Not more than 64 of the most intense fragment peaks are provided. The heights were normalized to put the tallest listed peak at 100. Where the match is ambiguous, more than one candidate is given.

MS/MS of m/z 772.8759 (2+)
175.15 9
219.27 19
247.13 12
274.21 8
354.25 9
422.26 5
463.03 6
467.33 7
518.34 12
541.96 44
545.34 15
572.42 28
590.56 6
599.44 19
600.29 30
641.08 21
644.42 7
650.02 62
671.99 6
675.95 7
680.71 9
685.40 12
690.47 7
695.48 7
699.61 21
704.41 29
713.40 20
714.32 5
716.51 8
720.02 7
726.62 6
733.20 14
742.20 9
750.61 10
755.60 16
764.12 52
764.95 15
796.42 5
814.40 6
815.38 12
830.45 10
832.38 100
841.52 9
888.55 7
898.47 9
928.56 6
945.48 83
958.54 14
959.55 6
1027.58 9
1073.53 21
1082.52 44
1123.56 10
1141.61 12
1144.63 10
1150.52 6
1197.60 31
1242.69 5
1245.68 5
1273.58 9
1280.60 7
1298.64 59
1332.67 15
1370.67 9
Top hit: FVTDHIQE(cam)NTQR, 90%
Modifications: carbamidomethylation on E8; Intensity explained: 69%; Backbone bonds with an ion: 11 of 11; Stretches of unproven order: none
Assignments: 175.15: y1; 219.27: a2; 247.13: b2; 518.34: y4; 541.96: y8++; 599.44: y9++; 600.29: b5; 650.02: y10++; 685.40: a6; 690.47: y11-H2O++; 695.48: b6-H2O; 699.61: y11++; 704.41: y5; 713.40: b6; 714.32: b6 13C; 764.12: p-H2O++; 814.40: y6-H2O; 815.38: y6-NH3; 832.38: y6; 841.52: b7; 928.56: y7-NH3; 945.48: y7; 1027.58: b8; 1082.52: y8; 1123.56: b9-H2O; 1141.61: b9; 1197.60: y9; 1242.69: b10; 1280.60: y10-H2O; 1298.64: y10; 1370.67: b11

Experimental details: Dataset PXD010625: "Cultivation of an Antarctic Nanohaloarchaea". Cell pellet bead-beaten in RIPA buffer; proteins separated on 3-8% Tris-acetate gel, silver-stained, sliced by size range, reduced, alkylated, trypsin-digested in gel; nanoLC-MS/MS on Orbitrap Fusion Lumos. Sample conditions: run type: fraction series; organism: Candidatus Nanohaloarchaeum antarcticus with Halorubrum lacusprofundi (enrichment co-culture); material: cells (whole cell protein extract); extract: SDS-PAGE gel slice, in-gel trypsin digest; fraction: gel slice below 52 kDa. The digest was prepared with trypsin. The instrument was Orbitrap Fusion Lumos. The fragment scans are low resolution (about ±0.5 m/z).